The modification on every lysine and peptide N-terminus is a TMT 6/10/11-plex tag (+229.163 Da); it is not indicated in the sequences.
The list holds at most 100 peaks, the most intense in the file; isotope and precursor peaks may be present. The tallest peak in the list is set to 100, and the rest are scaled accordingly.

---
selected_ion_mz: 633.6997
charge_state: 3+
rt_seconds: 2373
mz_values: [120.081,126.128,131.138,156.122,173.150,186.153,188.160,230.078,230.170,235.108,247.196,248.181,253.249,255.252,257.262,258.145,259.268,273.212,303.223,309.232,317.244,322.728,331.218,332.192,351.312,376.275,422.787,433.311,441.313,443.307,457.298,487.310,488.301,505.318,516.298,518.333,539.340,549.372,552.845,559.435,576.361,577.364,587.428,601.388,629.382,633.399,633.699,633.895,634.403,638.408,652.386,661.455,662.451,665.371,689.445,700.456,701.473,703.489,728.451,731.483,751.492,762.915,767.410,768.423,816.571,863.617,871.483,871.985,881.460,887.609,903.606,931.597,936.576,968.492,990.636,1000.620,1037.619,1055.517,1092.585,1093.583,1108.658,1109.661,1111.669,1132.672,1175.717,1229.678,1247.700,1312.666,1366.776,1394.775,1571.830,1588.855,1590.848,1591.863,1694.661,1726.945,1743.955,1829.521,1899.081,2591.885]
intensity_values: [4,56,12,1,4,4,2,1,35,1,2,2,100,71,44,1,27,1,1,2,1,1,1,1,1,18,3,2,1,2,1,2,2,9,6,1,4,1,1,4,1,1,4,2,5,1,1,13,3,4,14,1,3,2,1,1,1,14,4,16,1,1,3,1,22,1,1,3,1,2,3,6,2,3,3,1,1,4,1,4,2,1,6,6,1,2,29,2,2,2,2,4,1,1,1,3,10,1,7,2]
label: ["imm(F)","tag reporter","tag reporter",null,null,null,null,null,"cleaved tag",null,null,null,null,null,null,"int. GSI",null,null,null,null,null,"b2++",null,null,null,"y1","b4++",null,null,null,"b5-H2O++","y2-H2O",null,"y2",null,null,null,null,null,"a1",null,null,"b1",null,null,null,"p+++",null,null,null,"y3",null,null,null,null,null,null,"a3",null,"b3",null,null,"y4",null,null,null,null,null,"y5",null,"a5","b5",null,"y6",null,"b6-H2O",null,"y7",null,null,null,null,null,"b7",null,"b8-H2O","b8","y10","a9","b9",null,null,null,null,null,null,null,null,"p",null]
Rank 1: KGSISSNDFEK
Confidence in the match: 0.99
Could also be: none
Chemical formula: C75[13C]12H142N17[15N]3O26
Calculated monoisotopic mass: 1898.0718 Da
Precursor error: +2.9 ppm
Intensity explained: 39%
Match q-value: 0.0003
Precursor neutral mass: 1898.077 Da
Order not fixed by the main ion series: none
Probably mixed in: TGQLVYK, charge 2, m/z 633.90; its peaks: b3 (516.298), y2 (539.340), b4 (629.382), y3 (638.408), b5 (728.451), y4 (751.492), y6 (936.576)

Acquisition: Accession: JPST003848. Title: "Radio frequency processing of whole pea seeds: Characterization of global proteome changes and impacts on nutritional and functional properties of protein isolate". Taxon: Lathyrus oleraceus subsp. oleraceus. Recorded for this sample: material: seed protein isolate. Digestion: trypsin. Spectra were acquired on Q Exactive.